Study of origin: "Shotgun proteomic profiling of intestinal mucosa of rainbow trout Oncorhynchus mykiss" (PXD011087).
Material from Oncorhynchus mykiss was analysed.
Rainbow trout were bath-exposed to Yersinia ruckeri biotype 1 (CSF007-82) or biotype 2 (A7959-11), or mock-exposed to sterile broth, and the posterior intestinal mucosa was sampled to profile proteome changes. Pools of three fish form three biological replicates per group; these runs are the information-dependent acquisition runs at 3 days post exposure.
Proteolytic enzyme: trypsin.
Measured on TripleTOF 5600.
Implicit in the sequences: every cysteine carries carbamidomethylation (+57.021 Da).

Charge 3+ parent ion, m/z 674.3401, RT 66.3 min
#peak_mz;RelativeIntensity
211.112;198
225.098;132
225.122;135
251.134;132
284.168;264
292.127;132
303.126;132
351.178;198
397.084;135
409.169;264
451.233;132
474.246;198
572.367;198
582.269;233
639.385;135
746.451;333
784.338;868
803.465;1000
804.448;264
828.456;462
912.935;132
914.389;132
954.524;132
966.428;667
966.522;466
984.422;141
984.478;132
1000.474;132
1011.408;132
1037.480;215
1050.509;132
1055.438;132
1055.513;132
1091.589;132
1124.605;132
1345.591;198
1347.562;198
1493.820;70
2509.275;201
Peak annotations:
572.367	y5
746.451	y7 +SS
803.465	y8 +G
966.522	y9 +Y
1124.605	y11 +SA
451.233	b4
582.269	b5 +M
784.338	b7 +SD
966.428	b9-H2O
1037.480	b10-H2O
Best match: HEALMSDLSAYGSSIQALK (probable, 90%)
Modified residues: none
Calculated monoisotopic mass: 2019.9935 Da
Matched intensity: 46%
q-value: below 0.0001
Stretches of unproven order: H1-L4, S6-D7, S9-A10, I15-K19